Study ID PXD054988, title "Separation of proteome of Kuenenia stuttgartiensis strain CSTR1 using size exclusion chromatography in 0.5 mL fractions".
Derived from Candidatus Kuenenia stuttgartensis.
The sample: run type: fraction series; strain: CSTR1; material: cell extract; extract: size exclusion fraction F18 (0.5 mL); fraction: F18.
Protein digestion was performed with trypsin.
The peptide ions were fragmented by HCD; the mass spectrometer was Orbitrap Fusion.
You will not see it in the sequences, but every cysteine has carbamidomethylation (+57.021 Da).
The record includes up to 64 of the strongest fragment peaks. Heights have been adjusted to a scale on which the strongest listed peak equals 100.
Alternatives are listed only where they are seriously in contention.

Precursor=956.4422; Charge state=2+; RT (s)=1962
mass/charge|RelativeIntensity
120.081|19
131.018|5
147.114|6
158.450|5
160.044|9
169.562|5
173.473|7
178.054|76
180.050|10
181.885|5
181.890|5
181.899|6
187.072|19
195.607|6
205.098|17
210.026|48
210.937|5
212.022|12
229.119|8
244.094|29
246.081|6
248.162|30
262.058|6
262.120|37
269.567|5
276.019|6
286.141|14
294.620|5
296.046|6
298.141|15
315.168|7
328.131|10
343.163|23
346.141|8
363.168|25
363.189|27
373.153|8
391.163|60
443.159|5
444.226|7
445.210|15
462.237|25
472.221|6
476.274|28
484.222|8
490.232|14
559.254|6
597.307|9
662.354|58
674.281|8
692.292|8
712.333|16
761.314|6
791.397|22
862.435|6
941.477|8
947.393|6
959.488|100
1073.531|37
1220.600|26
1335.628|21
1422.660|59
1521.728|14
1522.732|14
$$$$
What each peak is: y8 = 959.488, b4 = 391.163, y12 = 1422.660, y5 = 662.354, b3 = 262.120, y9 = 1073.531, y2 = 248.162, internal-GGE = 244.094, y4 = 476.274, y3 = 363.189, y10 = 1220.600, a5 = 462.237, a4 = 363.168, internal-GGEV = 343.163, y6 = 791.397, y11 = 1335.628, immonium F = 120.081, internal-GE = 187.072, b2 = 205.098, internal-PAEWLD = 712.333, internal-PAE = 298.141, b5 = 490.232, y13 13C = 1522.732, internal-GEV = 286.141, y13 = 1521.728, internal-PAEWL = 597.307, b7-H2O = 674.281, internal-PAEW = 484.222, internal-EV = 229.119, b7 = 692.292, b4-H2O = 373.153, y8-H2O = 941.477, y1 = 147.114, y7 = 862.435, b6-H2O = 559.254, b5-H2O = 472.221
Match: FGGEVSDFNPAEWLDTK (prob. 0.99)
Molecular formula: C87H122N20O29 | Mass error: +0.6 ppm | Intensity explained: 73% | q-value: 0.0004 | Residues whose order the peaks leave open: F1-G2